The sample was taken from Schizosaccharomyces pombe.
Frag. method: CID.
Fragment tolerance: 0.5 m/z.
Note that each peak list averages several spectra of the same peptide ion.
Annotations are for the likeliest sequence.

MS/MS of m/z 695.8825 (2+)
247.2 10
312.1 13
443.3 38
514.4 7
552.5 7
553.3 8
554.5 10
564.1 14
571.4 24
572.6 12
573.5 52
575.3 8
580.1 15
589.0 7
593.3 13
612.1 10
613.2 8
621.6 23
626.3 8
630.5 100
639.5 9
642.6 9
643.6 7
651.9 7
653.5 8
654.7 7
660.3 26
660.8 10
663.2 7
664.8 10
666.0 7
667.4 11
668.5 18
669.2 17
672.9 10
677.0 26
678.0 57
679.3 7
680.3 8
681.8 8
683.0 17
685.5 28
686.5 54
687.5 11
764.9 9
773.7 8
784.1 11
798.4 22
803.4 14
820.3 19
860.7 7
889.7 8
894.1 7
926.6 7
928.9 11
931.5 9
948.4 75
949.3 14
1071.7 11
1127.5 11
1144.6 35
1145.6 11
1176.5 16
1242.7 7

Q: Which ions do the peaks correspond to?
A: 247.2: y2 +DI | 443.3: y4 +PV | 571.4: y5 +K | 685.5: y6 +N | 798.4: y7 +L | 926.6: y8 +Q | 1176.5: y10 +SY | 589.0: y10++ | 639.5: y11++ +T | 593.3: b5 | 820.3: b7 +LN | 948.4: b8 +K | 1144.6: b10 +PV | 553.3: y5-H2O | 667.4: y6-H2O | 575.3: b5-H2O | 803.4: b7-NH3 | 931.5: b8-NH3 | 1127.5: b10-NH3 | 1242.7: b11-NH3 | 630.5: b11++ or y11-H2O++ | 686.5: p-H2O++ | 572.6: y5 isotope | 949.3: b8 isotope | 1145.6: b10 isotope

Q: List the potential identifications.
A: LTSYQLNKPVDI
ID confidence: secure, 99%

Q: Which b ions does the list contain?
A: b5, b7, b8 and b10.

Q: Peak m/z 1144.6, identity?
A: m/z 1144.6: b10, the first 10 residues (LTSYQLNKPV), charge 1+.

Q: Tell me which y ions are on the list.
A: y2, y4, y5, y6, y7, y8, y10 and y11.